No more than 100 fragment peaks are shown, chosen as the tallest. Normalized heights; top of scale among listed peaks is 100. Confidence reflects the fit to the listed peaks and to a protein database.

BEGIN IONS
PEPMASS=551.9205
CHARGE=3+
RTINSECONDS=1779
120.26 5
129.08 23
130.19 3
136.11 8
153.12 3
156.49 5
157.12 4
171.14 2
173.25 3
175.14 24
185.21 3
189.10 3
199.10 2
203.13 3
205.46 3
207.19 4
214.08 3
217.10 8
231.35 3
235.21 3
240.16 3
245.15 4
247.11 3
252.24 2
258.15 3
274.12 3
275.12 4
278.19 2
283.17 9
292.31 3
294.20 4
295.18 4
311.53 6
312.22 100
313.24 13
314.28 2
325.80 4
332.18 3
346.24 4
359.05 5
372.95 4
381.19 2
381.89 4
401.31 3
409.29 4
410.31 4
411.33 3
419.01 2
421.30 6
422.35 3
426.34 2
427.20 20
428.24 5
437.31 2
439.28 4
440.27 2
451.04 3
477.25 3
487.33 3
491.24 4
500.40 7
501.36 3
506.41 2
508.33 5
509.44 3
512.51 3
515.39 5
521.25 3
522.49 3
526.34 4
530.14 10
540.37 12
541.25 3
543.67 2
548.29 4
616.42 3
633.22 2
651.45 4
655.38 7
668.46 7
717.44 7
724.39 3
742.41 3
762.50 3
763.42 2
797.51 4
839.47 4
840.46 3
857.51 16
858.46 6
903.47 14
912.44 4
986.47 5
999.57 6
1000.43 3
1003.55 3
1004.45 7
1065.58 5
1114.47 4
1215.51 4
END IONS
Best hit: KYFSESDEQIN[Deamidated]HR, probability 0.99
Molecular formula: C71H104N20O26 | Precursor error: -2.0 ppm | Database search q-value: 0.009 | Measured neutral mass: 1652.740 Da
Peak annotations: y1 at 175.14, y2 at 312.22, y3 at 427.20, y4 at 540.37, y5 at 668.46, y6 at 797.51, y7 at 912.44, y8 at 999.57, y10 at 1215.51, b2 at 292.31, b3 at 439.28, b4 at 526.34, b5 at 655.38, b6 at 742.41, b7 at 857.51, b8 at 986.47, b9 at 1114.47, y2-H2O at 294.20, y3-H2O at 409.29, b3-H2O at 421.30, b4-H2O at 508.33, Y immonium at 136.11, y3 13C at 428.24, y4 13C at 541.25, b7 13C at 858.46, y8 13C at 1000.43

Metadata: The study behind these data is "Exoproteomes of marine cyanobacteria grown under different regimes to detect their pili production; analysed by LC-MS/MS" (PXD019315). The sample under study is from Synechococcus sp. The sample: strain: WH7803; genotype: wild type; medium: ASW medium. Digestion enzyme: trypsin. MS/MS on Orbitrap Fusion, fragmentation by HCD. Fragments were measured at unit resolution, so match them within 0.5 m/z.